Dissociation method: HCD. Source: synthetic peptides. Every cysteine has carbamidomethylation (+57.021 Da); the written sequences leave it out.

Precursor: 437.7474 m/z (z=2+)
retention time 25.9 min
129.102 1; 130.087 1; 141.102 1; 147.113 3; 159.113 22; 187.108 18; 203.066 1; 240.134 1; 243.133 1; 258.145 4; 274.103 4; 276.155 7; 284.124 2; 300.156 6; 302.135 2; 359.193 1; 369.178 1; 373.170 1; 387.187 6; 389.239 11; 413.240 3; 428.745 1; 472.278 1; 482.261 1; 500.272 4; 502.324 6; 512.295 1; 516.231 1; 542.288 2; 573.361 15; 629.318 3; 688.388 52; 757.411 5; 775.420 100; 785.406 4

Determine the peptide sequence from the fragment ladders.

Precursor m/z 437.7474 at 2+ works out to 873.480 Da neutral mass.

y ions in order from the C-terminus, measured from water plus a proton (19.018):
y1 147.113: +128.095 = K
y2 276.155: +129.042 = E
y3 389.239: +113.084 = L/I
y4 502.324: +113.085 = L/I
y5 573.361: +71.037 = A
y6 688.388: +115.027 = D
y7 775.420: +87.032 = S
Beyond the last y ion, up to the whole peptide (MH+): 99.07 = V

Stepping through the b ions from the N-terminus, beginning from a proton (1.007):
b2 187.108: +186.101 = a gap that may be S + V (this step gives no order)
b3 302.135: +115.027 = D
b4 373.170: +71.035 = A

VSDALLEK, calculated mass 873.481 Da, is the peptide that was matched. These steps cannot tell L from I.

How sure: 99%
Fragment matches: y1-H2O (129.102) | y1-NH3 (130.087) | y1 (147.113) | a2 (159.113) | b2 (187.108) | int(SD) (203.066) | int(LE) (243.133) | y2-H2O (258.145) | int(SDA) (274.103) | y2 (276.155) | b3-H2O (284.124) | int(DAL) (300.156) | b3 (302.135) | b4 (373.170) | int(SDAL) (387.187) | y3 (389.239) | int(DALL) (413.240) | p-H2O++ (428.745) | y4 (502.324) | y5 (573.361) | y6 (688.388) | y7-H2O (757.411) | y7 (775.420)